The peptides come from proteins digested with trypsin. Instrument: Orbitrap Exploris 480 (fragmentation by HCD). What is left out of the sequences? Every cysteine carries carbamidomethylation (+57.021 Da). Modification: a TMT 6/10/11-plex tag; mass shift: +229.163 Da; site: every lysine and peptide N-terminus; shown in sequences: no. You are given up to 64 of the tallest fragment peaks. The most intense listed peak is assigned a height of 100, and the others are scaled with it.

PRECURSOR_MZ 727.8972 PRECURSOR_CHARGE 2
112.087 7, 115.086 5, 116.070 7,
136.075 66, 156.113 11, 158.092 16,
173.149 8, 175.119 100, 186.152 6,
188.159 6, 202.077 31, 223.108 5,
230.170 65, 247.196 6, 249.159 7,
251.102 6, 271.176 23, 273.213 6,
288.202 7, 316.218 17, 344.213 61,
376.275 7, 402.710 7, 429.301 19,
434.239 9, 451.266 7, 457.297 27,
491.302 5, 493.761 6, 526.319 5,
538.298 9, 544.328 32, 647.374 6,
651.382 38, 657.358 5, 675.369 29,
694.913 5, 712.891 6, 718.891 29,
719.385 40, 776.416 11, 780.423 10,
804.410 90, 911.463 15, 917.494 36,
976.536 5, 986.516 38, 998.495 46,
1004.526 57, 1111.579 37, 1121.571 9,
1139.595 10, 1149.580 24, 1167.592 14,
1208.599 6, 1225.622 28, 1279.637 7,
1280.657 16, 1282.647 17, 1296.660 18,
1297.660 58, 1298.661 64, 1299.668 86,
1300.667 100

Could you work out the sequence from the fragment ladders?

A neutral mass of 1453.780 Da follows from the precursor at m/z 727.8972 with charge 2+.

With water plus a proton (19.018) as the starting point, the y ladder from the C-terminus reads:
y1 175.119: +156.101 = R
y2 288.202: +113.083 = L/I
y3 451.266: +163.064 = Y
y4 538.298: +87.032 = S
y5 651.382: +113.084 = L/I
y6 780.423: +129.041 = E
y7 911.463: +131.040 = M
y8 998.495: +87.032 = S
y9 1111.579: +113.084 = L/I
From the last y ion to the intact peptide (MH+): 343.21 = N with the terminal +229.16

Starting from a proton (1.007), the b series reads from the N-terminus:
b1 344.213: +343.206 = N with the terminal +229.16
b2 457.297: +113.084 = L/I
b3 544.328: +87.031 = S
b4 675.369: +131.041 = M
b5 804.410: +129.041 = E
b6 917.494: +113.084 = L/I
b7 1004.526: +87.032 = S
b8 1167.592: +163.066 = Y
From the end of the b ladder to the whole peptide (MH+, less water): 269.18 = possibly L/I + R

NLSMELSYLR, calculated mass 1453.780 Da, is the peptide that was matched. Caveat: nothing in these steps tells L from I.

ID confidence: 0.99
Labelled peaks:
* 112.087 = Imm-R-NH3
* 136.075 = Imm-Y
* 158.092 = y1-NH3+
* 175.119 = y1+
* 223.108 = int(SY-CO)
* 230.170 = whole tag
* 251.102 = int(SY)
* 271.176 = y2-NH3+
* 288.202 = y2+
* 316.218 = a1+
* 344.213 = b1+
* 429.301 = a2+
* 434.239 = y3-NH3+
* 451.266 = y3+
* 457.297 = b2+
* 526.319 = b3-H2O+
* 538.298 = y4+
* 544.328 = b3+
* 647.374 = a4+
* 651.382 = y5+
* 657.358 = b4-H2O+
* 675.369 = b4+
* 718.891 = parent-H2O++
* 719.385 = parent-NH3++
* 776.416 = a5+
* 780.423 = y6+
* 804.410 = b5+
* 911.463 = y7+
* 917.494 = b6+
* 976.536 = a7+
* 986.516 = b7-H2O+
* 998.495 = y8+
* 1004.526 = b7+
* 1111.579 = y9+
* 1139.595 = a8+
* 1149.580 = b8-H2O+
* 1167.592 = b8+